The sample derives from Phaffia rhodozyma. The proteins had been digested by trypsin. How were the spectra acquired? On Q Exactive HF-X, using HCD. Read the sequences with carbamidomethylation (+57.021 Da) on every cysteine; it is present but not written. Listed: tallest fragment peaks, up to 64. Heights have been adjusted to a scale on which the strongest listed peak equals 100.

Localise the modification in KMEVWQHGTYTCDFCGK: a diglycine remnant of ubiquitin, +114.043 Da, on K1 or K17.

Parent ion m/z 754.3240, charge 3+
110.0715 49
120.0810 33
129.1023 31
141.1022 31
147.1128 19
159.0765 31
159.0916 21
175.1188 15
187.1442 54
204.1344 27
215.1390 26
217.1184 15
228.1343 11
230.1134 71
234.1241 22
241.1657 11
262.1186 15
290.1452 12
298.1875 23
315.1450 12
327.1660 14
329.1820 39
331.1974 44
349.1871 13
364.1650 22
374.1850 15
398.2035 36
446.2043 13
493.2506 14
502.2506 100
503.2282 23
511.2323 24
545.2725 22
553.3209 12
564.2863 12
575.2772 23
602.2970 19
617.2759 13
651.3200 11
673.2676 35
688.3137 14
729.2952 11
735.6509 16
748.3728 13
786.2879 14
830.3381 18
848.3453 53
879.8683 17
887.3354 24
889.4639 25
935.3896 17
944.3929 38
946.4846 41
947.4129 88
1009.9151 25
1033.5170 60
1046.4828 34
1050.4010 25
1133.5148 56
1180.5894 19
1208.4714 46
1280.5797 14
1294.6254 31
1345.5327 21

With the modification at K1, the peptide reads K(+114.04)MEVWQHGTYTCDFCGK. There is a fit between y11^2 at 673.2676, y15^2 at 944.3929 and y10 at 1208.4714 and K1, and none between y11^2 at 673.2676, y15^2 at 944.3929 and y10 at 1208.4714 and K17.

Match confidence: confident, 99%
Marked peaks:
147.11	y1
204.13	y2
364.17	y3
511.23	y4
786.29	y6
887.34	y7
1050.40	y8
1208.47	y10
1345.53	y11
673.27	y11^2
830.34	y13^2
879.87	y14^2
944.39	y15^2
1009.92	y16^2
374.19	b2
503.23	b3
602.30	b4
129.10	y1-H2O
935.39	y15-H2O^2
110.07	immonium H
120.08	immonium F
159.09	immonium W
Likely co-fragmented peptide: TINFSGPSSSSLPSK, charge 2, m/z 754.88; its peaks: b2 215.14, b3 329.18, y3 331.20, y9 889.46, y10 946.48, y11 1033.52, y12 1180.59, y13 1294.63